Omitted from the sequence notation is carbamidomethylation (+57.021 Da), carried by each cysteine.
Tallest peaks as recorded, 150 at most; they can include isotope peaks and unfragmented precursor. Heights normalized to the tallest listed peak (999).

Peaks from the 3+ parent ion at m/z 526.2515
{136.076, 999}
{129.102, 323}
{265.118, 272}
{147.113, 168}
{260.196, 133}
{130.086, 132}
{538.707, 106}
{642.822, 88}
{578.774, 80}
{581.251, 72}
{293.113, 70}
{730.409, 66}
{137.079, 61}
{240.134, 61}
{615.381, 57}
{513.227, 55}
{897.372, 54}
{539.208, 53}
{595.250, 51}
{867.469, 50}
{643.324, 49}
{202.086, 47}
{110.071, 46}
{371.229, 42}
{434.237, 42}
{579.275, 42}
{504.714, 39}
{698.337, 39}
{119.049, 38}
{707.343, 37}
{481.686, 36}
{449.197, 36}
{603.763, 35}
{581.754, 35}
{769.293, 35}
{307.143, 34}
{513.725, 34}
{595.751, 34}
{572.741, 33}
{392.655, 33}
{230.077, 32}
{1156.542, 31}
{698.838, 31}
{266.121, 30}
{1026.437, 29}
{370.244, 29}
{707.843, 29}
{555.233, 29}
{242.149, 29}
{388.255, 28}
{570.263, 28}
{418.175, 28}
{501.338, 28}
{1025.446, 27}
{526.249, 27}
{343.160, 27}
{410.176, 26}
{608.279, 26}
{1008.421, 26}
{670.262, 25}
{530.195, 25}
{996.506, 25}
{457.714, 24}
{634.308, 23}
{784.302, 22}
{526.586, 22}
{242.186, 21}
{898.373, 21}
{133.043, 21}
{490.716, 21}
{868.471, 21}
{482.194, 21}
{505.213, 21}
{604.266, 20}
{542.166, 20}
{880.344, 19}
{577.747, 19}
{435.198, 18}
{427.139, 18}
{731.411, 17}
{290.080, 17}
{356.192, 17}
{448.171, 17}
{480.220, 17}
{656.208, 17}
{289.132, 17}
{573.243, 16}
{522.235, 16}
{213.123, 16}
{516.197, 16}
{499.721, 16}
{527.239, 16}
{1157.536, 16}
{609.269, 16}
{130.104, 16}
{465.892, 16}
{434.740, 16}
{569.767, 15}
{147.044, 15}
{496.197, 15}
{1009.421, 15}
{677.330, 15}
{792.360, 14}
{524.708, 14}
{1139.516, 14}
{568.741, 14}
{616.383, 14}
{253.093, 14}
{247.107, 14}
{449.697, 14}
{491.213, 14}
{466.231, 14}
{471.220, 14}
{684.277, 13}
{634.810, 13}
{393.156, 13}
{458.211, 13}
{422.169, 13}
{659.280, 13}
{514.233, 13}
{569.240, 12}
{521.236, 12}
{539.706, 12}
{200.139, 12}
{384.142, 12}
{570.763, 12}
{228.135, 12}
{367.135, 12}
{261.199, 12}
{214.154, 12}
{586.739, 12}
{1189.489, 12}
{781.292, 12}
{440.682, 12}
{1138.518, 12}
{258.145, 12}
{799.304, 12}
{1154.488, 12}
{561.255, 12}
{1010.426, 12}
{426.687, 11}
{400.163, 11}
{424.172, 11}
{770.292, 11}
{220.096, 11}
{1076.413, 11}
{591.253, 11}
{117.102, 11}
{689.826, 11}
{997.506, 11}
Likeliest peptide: YEKCEHDNLQLK (99%)
Modified residues: only the fixed ones
Intensity explained: 73%
Cleavages seen: 11 of 11
Residues the ladder does not order: none
Identified fragments:
- 136.076: immonium Y
- 129.102: y1-H2O+
- 265.118: a2+
- 147.113: y1+
- 260.196: y2+
- 130.086: y1-NH3+
- 538.707: b8++
- 642.822: y10++
- 578.774: y9++
- 293.113: b2+
- 730.409: y6+
- 137.079: immonium Y isotope
- 240.134: int(EK-H2O)
- 615.381: y5+
- 539.208: b8++ isotope
- 595.250: b9++
- 867.469: y7+
- 643.324: y10++ isotope
- 110.071: immonium H
- 371.229: y3-NH3+
- 434.237: y7++
- 579.275: y9++ isotope
- 698.337: y11-H2O++
- 707.343: y11++
- 481.686: b7++
- 595.751: b9++ isotope
- 230.077: int(DN)
- 1156.542: y9+
- 698.838: y11-H2O++ isotope
- 266.121: a2+ isotope
- 370.244: y3-H2O+
- 707.843: y11++ isotope
- 555.233: int(KCEH)
- 242.149: int(LQ)
- 388.255: y3+
- 570.263: y9-NH3++
- 418.175: int(EKC)
- 501.338: y4+
- 526.249: p+++
- 343.160: int(DNL)
- 530.195: b8-NH3++
- 996.506: y8+
- 634.308: y10-NH3++
- 526.586: p+++ isotope
- 242.186: y2-H2O+
- 133.043: immonium C(cam)
- 868.471: y7+ isotope
- 542.166: int(CEHD)
- 427.139: int(CEH)
- 731.411: y6+ isotope
- 290.080: int(CE)
- 356.192: int(NLQ)
- 480.220: int(HDNL)
- 289.132: int(KC)
- 1157.536: y9+ isotope
- 130.104: y1-H2O+ isotope
- 434.740: y7++ isotope
- 569.767: y9-H2O++
- 1139.516: y9-NH3+
- 616.383: y5+ isotope
- 253.093: int(HD)
- 471.220: int(DNLQ)
- 634.810: y10-NH3++ isotope
- 659.280: b10++
- 539.706: b8++ 2nd isotope
- 200.139: int(NL-CO)
- 570.763: y9-NH3++ isotope
- 228.135: int(NL)
- 367.135: int(HDN)
- 261.199: y2+ isotope
- 214.154: int(LQ-CO)
- 586.739: b9-NH3++
- 1189.489: b9+
- 258.145: int(EK)
- 400.163: int(EKC-H2O)
- 424.172: b6++
- 1076.413: b8+
- 997.506: y8+ isotope

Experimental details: Conditions of this sample: run type: standard. Ion dissociation was performed by HCD. No biological sample was used; the peptides were synthesised.